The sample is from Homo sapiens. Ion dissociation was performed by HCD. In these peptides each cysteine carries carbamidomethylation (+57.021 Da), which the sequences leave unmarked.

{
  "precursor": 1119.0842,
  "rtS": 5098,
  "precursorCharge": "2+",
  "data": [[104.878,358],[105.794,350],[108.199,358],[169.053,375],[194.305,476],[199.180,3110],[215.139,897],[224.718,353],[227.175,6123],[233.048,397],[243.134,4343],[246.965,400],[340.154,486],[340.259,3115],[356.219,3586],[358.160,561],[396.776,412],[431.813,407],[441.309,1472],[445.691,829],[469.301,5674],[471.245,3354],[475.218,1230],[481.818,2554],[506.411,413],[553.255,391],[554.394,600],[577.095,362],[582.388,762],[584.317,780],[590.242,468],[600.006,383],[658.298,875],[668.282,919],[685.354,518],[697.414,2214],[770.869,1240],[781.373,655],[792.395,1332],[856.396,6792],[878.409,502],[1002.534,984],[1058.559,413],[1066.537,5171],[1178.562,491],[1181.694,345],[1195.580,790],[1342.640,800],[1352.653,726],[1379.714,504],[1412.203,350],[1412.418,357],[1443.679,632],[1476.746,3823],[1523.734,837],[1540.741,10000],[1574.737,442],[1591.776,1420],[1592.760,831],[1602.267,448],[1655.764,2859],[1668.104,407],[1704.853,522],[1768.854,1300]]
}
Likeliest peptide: LILELDPTFEPIPTHM(ox)NALG, probability 0.99
PTMs: oxidation on M16
Monoisotopic mass: 2236.1450 Da
Precursor mass error: +4.0 ppm
Matched intensity: 83%
Bond coverage: 11 of 19
Protein match: Tensin-3 (TNS3, Q68CZ2)
Location: 705-724
Species: Homo sapiens
Precursor neutral mass: 2236.154 Da
Residues whose order the peaks leave open: P11-I12, P13-T14, H15-G20
Labelled peaks: 658.298 = y6, 856.396 = y8, 1066.537 = y10, 1195.580 = y11, 1342.640 = y12, 1443.679 = y13, 1540.741 = y14, 770.869 = y14^2, 1655.764 = y15, 1768.854 = y16, 227.175 = b2, 340.259 = b3, 469.301 = b4, 582.388 = b5, 697.414 = b6, 792.395 = y8-CH4SO, 1002.534 = y10-CH4SO, 1178.562 = y11-NH3, 1476.746 = y14-CH4SO, 1523.734 = y14-NH3, 1591.776 = y15-CH4SO, 1704.853 = y16-CH4SO, 199.180 = a2, 441.309 = a4, 554.394 = a5, 215.139 = int(LE-CO), 243.134 = int(LE), 356.219 = int(ILE), 358.160 = int(ELD), 471.245 = int(LELD), 475.218 = int(PTFE), 668.282 = int(PTHM(ox)NA), 685.354 = int(PTFEPI)